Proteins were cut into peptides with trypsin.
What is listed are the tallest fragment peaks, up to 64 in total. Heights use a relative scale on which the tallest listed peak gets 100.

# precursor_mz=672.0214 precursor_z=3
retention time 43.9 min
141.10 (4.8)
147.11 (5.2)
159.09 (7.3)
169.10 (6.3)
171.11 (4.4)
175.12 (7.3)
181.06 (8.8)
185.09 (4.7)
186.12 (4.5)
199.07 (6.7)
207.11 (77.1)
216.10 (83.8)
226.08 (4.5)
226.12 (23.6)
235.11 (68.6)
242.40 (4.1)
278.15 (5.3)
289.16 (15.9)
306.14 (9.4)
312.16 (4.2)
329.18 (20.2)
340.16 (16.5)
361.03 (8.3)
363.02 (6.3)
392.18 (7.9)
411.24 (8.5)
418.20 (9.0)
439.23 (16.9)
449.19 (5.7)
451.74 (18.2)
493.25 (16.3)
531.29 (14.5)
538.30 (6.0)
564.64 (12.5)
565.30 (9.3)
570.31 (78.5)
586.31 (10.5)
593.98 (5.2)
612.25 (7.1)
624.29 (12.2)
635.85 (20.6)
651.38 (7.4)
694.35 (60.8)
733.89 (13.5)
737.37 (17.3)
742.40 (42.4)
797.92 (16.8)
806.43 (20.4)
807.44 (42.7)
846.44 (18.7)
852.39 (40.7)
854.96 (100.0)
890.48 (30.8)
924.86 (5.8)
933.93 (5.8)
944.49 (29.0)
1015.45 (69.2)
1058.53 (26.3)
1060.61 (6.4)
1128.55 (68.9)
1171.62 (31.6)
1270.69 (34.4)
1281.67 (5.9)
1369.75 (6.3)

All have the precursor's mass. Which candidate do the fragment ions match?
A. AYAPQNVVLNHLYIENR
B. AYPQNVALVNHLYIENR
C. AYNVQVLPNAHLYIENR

It's A: AYAPQNVVLNHLYIENR.

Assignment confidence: high, 99%
Matched peaks:
141.10,internal AP-CO
169.10,internal AP
175.12,y1
207.11,a2
226.12,internal PQ
235.11,b2
278.15,a3
289.16,y2
306.14,b3
340.16,internal PQN
418.20,y3
439.23,internal PQNV
531.29,y4
538.30,internal PQNVV
570.31,y14+++
586.31,y9++
635.85,y10++
651.38,internal PQNVVL
694.35,y5
797.92,y13-NH3++
806.43,y13++
807.44,y6
846.44,y14-NH3++
854.96,y14++
890.48,y15++
944.49,y7
1058.53,y8
1171.62,y9
1270.69,y10
1369.75,y11